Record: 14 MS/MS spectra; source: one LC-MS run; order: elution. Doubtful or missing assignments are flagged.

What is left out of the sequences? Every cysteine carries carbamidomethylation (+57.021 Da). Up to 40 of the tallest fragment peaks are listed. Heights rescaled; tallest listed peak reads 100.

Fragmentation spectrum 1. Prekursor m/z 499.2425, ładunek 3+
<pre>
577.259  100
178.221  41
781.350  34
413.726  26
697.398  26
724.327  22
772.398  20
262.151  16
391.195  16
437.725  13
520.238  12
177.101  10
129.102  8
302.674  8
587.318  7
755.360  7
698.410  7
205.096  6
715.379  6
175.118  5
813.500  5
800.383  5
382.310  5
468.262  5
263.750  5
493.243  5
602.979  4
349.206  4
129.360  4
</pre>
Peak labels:
| m/z | ion |
|---|---|
| 175.118 | y1 |
| 262.151 | y2 |
| 391.195 | y3 |
| 520.238 | y4 |
| 577.259 | y5 |
| 724.327 | y6 |
| 781.350 | y7 |
| 587.318 | b4 |
| 715.379 | b5 |
| 772.398 | b6 |
| 468.262 | b3-H2O |
| 493.243 | precursor-H2O³⁺ |
| 177.101 | internal GF-CO |
| 205.096 | internal GF |
ID: KK[GG]DTQGFGEESR
Confidence in the match: 0.90
Runners-up: K[GG]KDTQGFGEESR [0.10]
The site of the modification is ambiguous.
Molecular formula: C61H98N20O24 | Share of listed intensity explained: 61% | Protein: Small integral membrane protein 7 (SMIM7, Q9BQ49)

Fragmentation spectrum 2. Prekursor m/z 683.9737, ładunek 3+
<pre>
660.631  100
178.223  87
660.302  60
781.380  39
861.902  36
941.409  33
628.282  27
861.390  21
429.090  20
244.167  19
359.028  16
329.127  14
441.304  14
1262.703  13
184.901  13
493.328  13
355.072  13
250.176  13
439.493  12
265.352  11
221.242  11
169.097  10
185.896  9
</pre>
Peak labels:
| m/z | ion |
|---|---|
| 244.167 | y2 |
| 781.380 | y13²⁺ |
| 861.390 | y14²⁺ |
| 941.409 | y15²⁺ |
| 169.097 | b2 |
| 329.127 | b3 |
ID: APCCGADVK[GG]AHHEVCPK
Confidence in the match: 0.85
Runners-up: none of these [0.15]
Molecular formula: C83H132N28O27S3 | Share of listed intensity explained: 22% | Protein: TNF receptor-associated factor 2 (TRAF2, Q12933)

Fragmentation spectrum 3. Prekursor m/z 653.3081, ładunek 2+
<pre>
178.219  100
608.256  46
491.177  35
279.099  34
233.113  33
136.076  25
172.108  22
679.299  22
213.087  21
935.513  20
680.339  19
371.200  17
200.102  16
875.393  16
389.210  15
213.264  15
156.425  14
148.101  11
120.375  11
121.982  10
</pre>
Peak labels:
| m/z | ion |
|---|---|
| 233.113 | y2 |
| 608.256 | y5 |
| 679.299 | y6 |
| 200.102 | b2 |
| 680.339 | b6-H2O |
| 389.210 | b7-H2O²⁺ |
| 172.108 | a2 |
| 491.177 | internal PDYD |
| 136.076 | Y immonium |
ID: QAQGK[GG]APDYDV
Confidence in the match: 0.90
Runners-up: none
Molecular formula: C55H84N16O21 | Share of listed intensity explained: 46% | Protein: Vesicle-trafficking protein SEC22a (SEC22A, Q96IW7)

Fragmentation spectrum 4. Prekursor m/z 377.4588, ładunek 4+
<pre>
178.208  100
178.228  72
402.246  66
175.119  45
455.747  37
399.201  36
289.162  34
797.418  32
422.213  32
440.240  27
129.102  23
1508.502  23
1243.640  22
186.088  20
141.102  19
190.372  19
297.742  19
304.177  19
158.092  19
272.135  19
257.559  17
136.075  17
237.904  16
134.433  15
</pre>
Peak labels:
| m/z | ion |
|---|---|
| 175.119 | y1 |
| 440.240 | y3 |
| 399.201 | y5²⁺ |
| 455.747 | y6²⁺ |
| 186.088 | b2 |
| 158.092 | a2 |
ID: NAVQALIDK[GG]HQR
Confidence in the match: 0.90
Runners-up: none
Molecular formula: C63H107N23O20 | Share of listed intensity explained: 25% | Protein: DGAT1/2-independent enzyme synthesizing storage lipids (TMEM68, Q96MH6)

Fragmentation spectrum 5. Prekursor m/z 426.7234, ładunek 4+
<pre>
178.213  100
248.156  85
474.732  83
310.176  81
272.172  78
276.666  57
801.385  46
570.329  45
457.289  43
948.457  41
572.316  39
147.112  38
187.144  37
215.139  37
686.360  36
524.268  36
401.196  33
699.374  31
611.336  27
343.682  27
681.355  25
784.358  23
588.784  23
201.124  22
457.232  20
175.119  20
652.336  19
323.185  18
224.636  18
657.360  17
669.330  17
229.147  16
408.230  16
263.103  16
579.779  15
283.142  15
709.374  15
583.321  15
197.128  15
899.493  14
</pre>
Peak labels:
| m/z | ion |
|---|---|
| 175.119 | y1 |
| 272.172 | y2 |
| 457.289 | y4 |
| 229.147 | y4²⁺ |
| 572.316 | y5 |
| 686.360 | y6 |
| 343.682 | y6²⁺ |
| 801.385 | y7 |
| 401.196 | y7²⁺ |
| 948.457 | y8 |
| 474.732 | y8²⁺ |
| 524.268 | y9²⁺ |
| 588.784 | y10²⁺ |
| 215.139 | b2 |
| 657.360 | b5 |
| 669.330 | y6-NH3 |
| 784.358 | y7-NH3 |
| 579.779 | y10-H2O²⁺ |
| 197.128 | b2-H2O |
| 187.144 | a2 |
| 263.103 | internal FD |
ID: LTAK[GG]EVFDNDGKPR
Confidence in the match: 0.99
Runners-up: none
Molecular formula: C73H118N22O25 | Share of listed intensity explained: 51% | Protein: Protein phosphatase 3 catalytic subunit alpha (PPP3CA, Q08209)

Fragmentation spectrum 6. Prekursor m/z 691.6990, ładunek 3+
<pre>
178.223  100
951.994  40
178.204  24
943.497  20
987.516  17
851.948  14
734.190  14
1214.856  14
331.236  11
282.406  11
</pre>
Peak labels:
| m/z | ion |
|---|---|
| 331.236 | y3 |
| 851.948 | y14²⁺ |
| 951.994 | y16²⁺ |
| 987.516 | y17²⁺ |
| 943.497 | y16-NH3²⁺ |
ID: VASLEESEGNK[GG]QDLKALK
Confidence in the match: 0.30
Runners-up: VASLEESEGNKQDLK[GG]ALK [0.25]; none of these [0.45]
The site of the modification is ambiguous.

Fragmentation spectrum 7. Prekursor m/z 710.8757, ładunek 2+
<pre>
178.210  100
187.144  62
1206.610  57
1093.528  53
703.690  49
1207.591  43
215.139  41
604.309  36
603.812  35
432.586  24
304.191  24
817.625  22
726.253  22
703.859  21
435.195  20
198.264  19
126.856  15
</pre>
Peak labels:
| m/z | ion |
|---|---|
| 1093.528 | y8 |
| 1206.610 | y9 |
| 603.812 | y9²⁺ |
| 215.139 | b2 |
| 187.144 | a2 |
| 604.309 | y9²⁺ 13C |
ID: TIIGDFQKEQK[GG]
Confidence in the match: 0.35
Runners-up: TIIGDFQK[GG]EQK [0.25]; none of these [0.40]
The site of the modification is ambiguous.

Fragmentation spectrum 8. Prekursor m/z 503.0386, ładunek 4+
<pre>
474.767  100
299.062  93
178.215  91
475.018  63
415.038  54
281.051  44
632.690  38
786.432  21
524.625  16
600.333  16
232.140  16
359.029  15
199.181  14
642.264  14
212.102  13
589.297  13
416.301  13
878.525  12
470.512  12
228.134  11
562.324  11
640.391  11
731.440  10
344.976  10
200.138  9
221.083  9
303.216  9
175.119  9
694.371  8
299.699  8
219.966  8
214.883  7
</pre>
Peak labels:
| m/z | ion |
|---|---|
| 175.119 | y1 |
| 303.216 | y2 |
| 416.301 | y3 |
| 731.440 | y6 |
| 878.525 | y7 |
| 786.432 | y12²⁺ |
| 524.625 | y12³⁺ |
| 562.324 | y13³⁺ |
| 600.333 | y14³⁺ |
| 632.690 | y15³⁺ |
| 474.767 | y15⁴⁺ |
| 200.138 | y3-NH3²⁺ |
| 475.018 | y15⁴⁺ 13C |
ID: LPNLGK[GG]HEKFSEVLKR
Confidence in the match: 0.70
Runners-up: LPNLGKHEK[GG]FSEVLKR [0.30]
The site of the modification is ambiguous.
Protein: Creatine kinase B-type (CKB, P12277)

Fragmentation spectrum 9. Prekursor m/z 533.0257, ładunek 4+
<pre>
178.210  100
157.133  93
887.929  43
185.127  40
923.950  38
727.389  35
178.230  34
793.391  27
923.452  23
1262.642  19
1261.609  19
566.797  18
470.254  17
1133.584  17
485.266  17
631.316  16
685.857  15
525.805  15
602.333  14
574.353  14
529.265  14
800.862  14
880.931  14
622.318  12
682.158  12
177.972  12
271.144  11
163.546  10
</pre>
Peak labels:
| m/z | ion |
|---|---|
| 470.254 | y3 |
| 727.389 | y6 |
| 485.266 | y7²⁺ |
| 566.797 | y8²⁺ |
| 1261.609 | y9 |
| 631.316 | y9²⁺ |
| 887.929 | y14²⁺ |
| 185.127 | b2 |
| 923.452 | b16²⁺ |
| 622.318 | y9-H2O²⁺ |
| 793.391 | y12-NH3²⁺ |
| 157.133 | a2 |
| 923.950 | b16²⁺ 13C |
ID: AIVAGDQNVEYK[GG]GTVWHK
Confidence in the match: 0.90
Runners-up: none
Molecular formula: C95H145N27O29 | Share of listed intensity explained: 56% | Protein: Four and a half LIM domains protein 1 (FHL1, Q13642)

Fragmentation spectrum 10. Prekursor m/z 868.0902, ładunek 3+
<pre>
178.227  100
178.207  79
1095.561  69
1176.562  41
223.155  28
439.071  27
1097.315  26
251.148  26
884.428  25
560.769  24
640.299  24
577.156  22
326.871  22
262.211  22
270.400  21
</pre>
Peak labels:
| m/z | ion |
|---|---|
| 1095.561 | y8 |
| 884.428 | y13²⁺ |
| 1176.562 | y18²⁺ |
| 251.148 | b2 |
| 640.299 | b10²⁺ |
| 223.155 | a2 |
ID: HLNEIDLFHCIDPNDSKHK[GG]R
Confidence in the match: 0.30
Runners-up: HLNEIDLFHCIDPNDSK[GG]HKR [0.30]; none of these [0.40]
The site of the modification is ambiguous.

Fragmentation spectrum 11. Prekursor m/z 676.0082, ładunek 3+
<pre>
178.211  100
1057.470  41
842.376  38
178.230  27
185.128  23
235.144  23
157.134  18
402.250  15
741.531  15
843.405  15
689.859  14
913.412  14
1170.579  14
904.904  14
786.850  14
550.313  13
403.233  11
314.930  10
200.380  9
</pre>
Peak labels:
| m/z | ion |
|---|---|
| 842.376 | y8 |
| 913.412 | y9 |
| 1057.470 | y11 |
| 786.850 | y14²⁺ |
| 843.405 | y15²⁺ |
| 185.128 | b2 |
| 157.134 | a2 |
ID: ALVGLCK[GG]LGSAGGTDFSMK
Confidence in the match: 0.90
Runners-up: none
Molecular formula: C86H144N24O28S2 | Share of listed intensity explained: 38% | Protein: Protein unc-45 homolog A (UNC45A, Q9H3U1)

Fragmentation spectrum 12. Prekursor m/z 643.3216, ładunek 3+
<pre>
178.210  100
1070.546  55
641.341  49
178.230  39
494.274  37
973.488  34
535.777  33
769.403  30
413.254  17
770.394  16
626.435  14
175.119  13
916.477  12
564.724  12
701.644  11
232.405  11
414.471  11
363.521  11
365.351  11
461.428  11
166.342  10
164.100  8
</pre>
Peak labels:
| m/z | ion |
|---|---|
| 175.119 | y1 |
| 494.274 | y4 |
| 641.341 | y5 |
| 769.403 | y6 |
| 916.477 | y7 |
| 973.488 | y8 |
| 1070.546 | y9 |
| 535.777 | y9²⁺ |
| 413.254 | internal K[GG]VA |
ID: GDCLK[GG]VAPGFQFFATR
Confidence in the match: 0.90
Runners-up: none
Molecular formula: C87H130N24O24S | Share of listed intensity explained: 51% | Protein: Midasin (MDN1, Q9NU22)

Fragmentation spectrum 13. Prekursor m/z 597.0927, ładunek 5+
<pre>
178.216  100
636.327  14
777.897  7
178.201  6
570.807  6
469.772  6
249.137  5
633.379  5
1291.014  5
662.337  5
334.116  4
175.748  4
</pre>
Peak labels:
| m/z | ion |
|---|---|
| 469.772 | y7²⁺ |
| 570.807 | y9²⁺ |
| 636.327 | y10²⁺ |
| 777.897 | y12²⁺ |
ID: DSK[GG]PPGNLKECSPWMSDFKVEFLR
Confidence in the match: 0.30
Runners-up: DSKPPGNLK[GG]ECSPWMSDFKVEFLR [0.30]; none of these [0.40]
The site of the modification is ambiguous.

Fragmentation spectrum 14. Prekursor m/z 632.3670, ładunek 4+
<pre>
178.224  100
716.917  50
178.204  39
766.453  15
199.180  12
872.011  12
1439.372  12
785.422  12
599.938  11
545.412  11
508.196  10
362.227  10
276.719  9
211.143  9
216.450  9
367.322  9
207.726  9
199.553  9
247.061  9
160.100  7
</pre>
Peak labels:
| m/z | ion |
|---|---|
| 716.917 | y11²⁺ |
| 766.453 | y12²⁺ |
| 785.422 | b7 |
| 199.180 | a2 |
ID: LIQMLGEPLVPQLQDK[GG]VHLLK
Confidence in the match: 0.40
Runners-up: LIQMLGEPLVPQLQDKVHLLK[GG] [0.20]; none of these [0.40]
The site of the modification is ambiguous.

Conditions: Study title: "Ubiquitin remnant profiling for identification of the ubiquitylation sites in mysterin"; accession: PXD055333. Taxonomy: Homo sapiens. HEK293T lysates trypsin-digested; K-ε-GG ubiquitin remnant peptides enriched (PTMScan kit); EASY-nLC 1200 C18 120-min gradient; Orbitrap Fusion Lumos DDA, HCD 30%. Proteolytic enzyme: trypsin. The spectra come from Orbitrap Fusion Lumos, and fragmentation was by HCD.